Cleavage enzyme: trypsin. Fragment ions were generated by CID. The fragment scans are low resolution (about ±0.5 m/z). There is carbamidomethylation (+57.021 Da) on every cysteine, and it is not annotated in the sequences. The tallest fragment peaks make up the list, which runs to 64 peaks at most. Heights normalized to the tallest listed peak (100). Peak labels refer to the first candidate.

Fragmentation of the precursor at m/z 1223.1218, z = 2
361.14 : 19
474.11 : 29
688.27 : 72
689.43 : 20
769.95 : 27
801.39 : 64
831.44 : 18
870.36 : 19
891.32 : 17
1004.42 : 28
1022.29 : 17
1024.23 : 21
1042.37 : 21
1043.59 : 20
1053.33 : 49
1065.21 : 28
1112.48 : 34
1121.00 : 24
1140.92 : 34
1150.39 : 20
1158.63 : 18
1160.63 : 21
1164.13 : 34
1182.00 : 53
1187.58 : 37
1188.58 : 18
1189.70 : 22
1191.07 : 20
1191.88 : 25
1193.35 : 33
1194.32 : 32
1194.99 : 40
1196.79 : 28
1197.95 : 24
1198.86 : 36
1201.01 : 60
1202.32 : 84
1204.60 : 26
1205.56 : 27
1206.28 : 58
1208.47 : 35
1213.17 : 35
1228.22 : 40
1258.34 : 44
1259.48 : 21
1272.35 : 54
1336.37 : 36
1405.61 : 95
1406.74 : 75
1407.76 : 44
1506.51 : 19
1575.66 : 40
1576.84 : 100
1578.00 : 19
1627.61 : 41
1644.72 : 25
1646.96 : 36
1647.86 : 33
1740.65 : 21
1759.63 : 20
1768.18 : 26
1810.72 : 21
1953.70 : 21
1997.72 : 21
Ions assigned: 361.14: y3 | 474.11: y4 | 688.27: y6 | 801.39: y7 | 1042.37: y9 | 1258.34: y11 | 1405.61: y12 | 1575.66: y14 | 1646.96: y15 | 1997.72: y18 | 1065.21: y19^2 | 870.36: b9 | 1187.58: b12 | 1644.72: b16 | 1121.00: b21^2 | 1022.29: b11-H2O | 1740.65: b17-NH3 | 1953.70: b19-H2O | 689.43: y6 iso1 | 1188.58: b12 iso1 | 1259.48: y11 iso1 | 1406.74: y12 iso1 | 1647.86: y15 iso1
Match: SSAAMSTYAGIFTDQLLTLLRGE - confident
Chemical formula: C107H173N27O36S | Precursor mass error: +1.4 ppm | Matched intensity: 36% | Bond coverage: 12 of 22 | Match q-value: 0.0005 | Measured neutral mass: 2444.229 Da | Stretches of unproven order: S1-A4, S6-Y8, G10-I11, T13-D14, Q15-L16, T18-L19, G22-E23